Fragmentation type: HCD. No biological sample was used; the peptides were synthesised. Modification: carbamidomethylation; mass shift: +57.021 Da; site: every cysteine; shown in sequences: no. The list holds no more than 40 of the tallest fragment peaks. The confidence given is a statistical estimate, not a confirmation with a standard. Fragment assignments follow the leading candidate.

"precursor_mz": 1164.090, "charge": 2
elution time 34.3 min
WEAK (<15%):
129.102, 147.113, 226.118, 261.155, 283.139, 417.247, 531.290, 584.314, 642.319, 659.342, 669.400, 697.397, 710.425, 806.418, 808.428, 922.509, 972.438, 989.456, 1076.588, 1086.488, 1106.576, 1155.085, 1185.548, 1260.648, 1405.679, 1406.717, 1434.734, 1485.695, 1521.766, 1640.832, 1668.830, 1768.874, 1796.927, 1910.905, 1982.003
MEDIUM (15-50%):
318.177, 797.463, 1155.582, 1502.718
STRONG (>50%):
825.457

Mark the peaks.
- y1 +K, 147.11
- y2 +N, 261.16
- y3 +G, 318.18
- y4 +V, 417.25
- y5 +N, 531.29
- y6 +Q, 659.34
- y7 +F, 806.42
- y14, 1405.68
- y15 +P, 1502.72
- y21^2, 1106.58
- b5, 584.31
- b6 +L, 697.40
- b7 +Q, 825.46
- b8 +P, 922.51
- b10 +PG, 1076.59
- b14, 1434.73
- b15 +S, 1521.77
- b16 +F, 1668.83
- y1-H2O, 129.10
- y6-NH3, 642.32
- y15-NH3, 1485.70
- b7-NH3, 808.43
- a6, 669.40
- a7, 797.46
- a16, 1640.83
- parent-H2O^2, 1155.09
- parent-NH3^2, 1155.58
- int QP, 226.12

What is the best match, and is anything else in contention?
DLQARLQPPGPSSSSFQNVGNK
Conf.: very high, 99%

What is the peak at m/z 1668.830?
Ion: b16. m/z: 1668.830. Corresponds to the first 16 residues (DLQARLQPPGPSSSSF), charge 1+.